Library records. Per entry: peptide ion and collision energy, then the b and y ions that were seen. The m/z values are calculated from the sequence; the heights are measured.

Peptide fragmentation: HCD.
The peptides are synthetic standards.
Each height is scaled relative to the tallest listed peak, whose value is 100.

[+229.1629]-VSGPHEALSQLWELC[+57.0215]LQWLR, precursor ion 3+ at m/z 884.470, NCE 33
175.119	13	y1
354.206	21	b5^2
416.271	4	b2
418.727	55	b6^2
454.245	100	b7^2
473.292	4	b3
474.282	9	y3
510.787	39	b8^2
554.303	22	b9^2
602.341	7	y4
618.333	27	b10^2
674.875	24	b11^2
707.404	6	b5
715.425	5	y5
767.914	6	b12^2
832.436	14	b13^2
836.446	6	b6
875.456	16	y6
888.978	6	b14^2
907.484	5	b7
988.540	17	y7
1020.568	6	b8
1117.582	18	y8
1118.570	11	y18^2
1303.662	24	y9
1416.746	9	y10
1631.836	5	y12

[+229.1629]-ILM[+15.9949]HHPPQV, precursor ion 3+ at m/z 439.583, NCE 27
118.086	18	y1
246.145	3	y2
343.198	7	y3
343.254	6	b1
370.720	5	b4^2
439.249	100	b5^2
440.250	63	y4
456.338	8	b2
487.776	36	b6^2
536.302	7	b7^2
600.331	58	b8^2
603.374	6	b3
740.433	23	b4
877.492	14	b5

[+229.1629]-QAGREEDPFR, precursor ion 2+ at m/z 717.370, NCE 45
175.119	85	y1
322.187	5	y2
358.229	25	b1
386.219	1	b5^2
419.240	100	y3
429.266	10	b2
450.740	3	b6^2
486.287	5	b3
508.254	11	b7^2
642.388	4	b4
900.474	10	b6
1015.501	18	b7
1076.512	1	y9

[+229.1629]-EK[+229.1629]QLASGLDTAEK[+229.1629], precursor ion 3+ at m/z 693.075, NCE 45
358.739	28	b2^2
359.213	37	b1
376.276	75	y1
422.768	100	b3^2
479.310	59	b4^2
505.318	46	y2
514.829	41	b5^2
558.345	40	b6^2
576.355	48	y3
586.856	32	b7^2
643.398	7	b8^2
677.403	51	y4
700.911	38	b9^2
716.471	16	b2
751.435	4	b10^2
792.430	24	y5
844.529	32	b3
851.475	1	b12^2
905.514	6	y6
957.613	15	b4
962.536	10	y7
1028.651	11	b5
1049.568	13	y8
1115.682	6	b6
1120.605	10	y9
1172.704	6	b7
1233.689	4	y10
1400.815	5	b9

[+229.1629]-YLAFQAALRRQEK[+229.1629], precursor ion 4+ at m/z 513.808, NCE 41
253.163	3	y2^2
376.276	73	y1
393.234	41	b1
395.243	8	y4^2
443.604	5	y9^3
473.293	3	y5^2
473.952	3	b10^3
492.626	5	y10^3
505.318	12	y2
506.318	55	b2
516.305	5	y11^3
516.638	6	b11^3
529.835	6	y6^2
554.000	11	y12^3
559.653	3	b12^3
565.354	9	y7^2
577.355	100	b3
600.872	14	y8^2
632.374	50	b9^2
633.377	58	y3
664.902	6	y9^2
724.423	24	b4
738.436	6	y10^2
773.954	11	y11^2
774.454	6	b11^2
830.496	6	y12^2
852.482	5	b5